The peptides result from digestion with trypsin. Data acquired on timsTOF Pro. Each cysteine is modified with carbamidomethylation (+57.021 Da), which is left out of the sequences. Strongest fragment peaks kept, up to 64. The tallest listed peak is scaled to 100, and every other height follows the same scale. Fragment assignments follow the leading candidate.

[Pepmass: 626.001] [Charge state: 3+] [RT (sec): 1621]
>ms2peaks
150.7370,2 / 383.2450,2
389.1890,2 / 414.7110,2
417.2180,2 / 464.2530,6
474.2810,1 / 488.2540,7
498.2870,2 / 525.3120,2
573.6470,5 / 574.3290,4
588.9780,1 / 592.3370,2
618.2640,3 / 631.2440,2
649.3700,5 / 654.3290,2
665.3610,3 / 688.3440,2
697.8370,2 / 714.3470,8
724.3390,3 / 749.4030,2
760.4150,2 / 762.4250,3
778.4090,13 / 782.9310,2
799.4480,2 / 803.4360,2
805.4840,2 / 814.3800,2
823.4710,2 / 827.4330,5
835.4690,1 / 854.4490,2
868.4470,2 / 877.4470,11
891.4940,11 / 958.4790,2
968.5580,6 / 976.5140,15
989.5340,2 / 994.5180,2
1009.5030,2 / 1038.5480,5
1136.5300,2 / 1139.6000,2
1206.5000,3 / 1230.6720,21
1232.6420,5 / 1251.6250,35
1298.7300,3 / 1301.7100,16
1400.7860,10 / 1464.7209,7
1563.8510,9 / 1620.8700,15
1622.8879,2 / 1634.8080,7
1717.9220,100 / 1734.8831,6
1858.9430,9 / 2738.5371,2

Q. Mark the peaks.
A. 1717.9220: y16, 1230.6720: y11, 1301.7100: y12, 1620.8700: y15, 778.4090: y7, 891.4940: y8, 1400.7860: y13, 1563.8510: y14, 488.2540: int PGYVA, 464.2530: y4, 649.3700: y6, 417.2180: int PGYV

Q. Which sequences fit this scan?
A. GTPGYVAPEILEGKPYGK
Estimated confidence: confident, 99%

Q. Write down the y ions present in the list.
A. y4, y6, y7, y8, y11, y12, y13, y14, y15 and y16.

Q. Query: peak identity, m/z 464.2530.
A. The signal at m/z 464.2530 corresponds to y4, namely the last 4 residues (PYGK), charge 1+.